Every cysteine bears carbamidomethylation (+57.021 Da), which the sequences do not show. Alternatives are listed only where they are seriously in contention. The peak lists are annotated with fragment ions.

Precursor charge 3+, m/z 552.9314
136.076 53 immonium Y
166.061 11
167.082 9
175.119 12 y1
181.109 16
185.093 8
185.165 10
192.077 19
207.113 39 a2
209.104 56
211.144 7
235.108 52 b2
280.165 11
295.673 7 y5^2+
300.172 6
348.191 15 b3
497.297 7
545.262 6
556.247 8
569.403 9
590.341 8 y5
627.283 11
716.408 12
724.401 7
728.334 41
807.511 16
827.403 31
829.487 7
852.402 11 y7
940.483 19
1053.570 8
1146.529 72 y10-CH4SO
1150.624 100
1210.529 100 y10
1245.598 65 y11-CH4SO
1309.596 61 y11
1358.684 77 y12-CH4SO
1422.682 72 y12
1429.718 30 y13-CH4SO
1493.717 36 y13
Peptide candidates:
1. YALVGWDM(+15.99)DTTGRR: 99%
Mods: oxidation on M8
Formula: C71H109N21O23S
Precursor error: -0.1 ppm
Intensity explained: 62%
Backbone bonds with an ion: 7 of 13
Precursor neutral mass: 1655.772 Da
Order not shown by the fragments: G5-D7, M8-D9, T10-R13

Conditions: Species listed for the study: Spodoptera frugiperda and Trichoplusia ni. Sample conditions: strain: High Five; material: cells; extract: tryptic peptides, high pH reversed-phase prefractionated; method: MaxQuant Andromeda peak list, HCD FTMS. The digestion used trypsin. Fragment peaks have been charge-reduced to 1+ wherever their charge could be determined.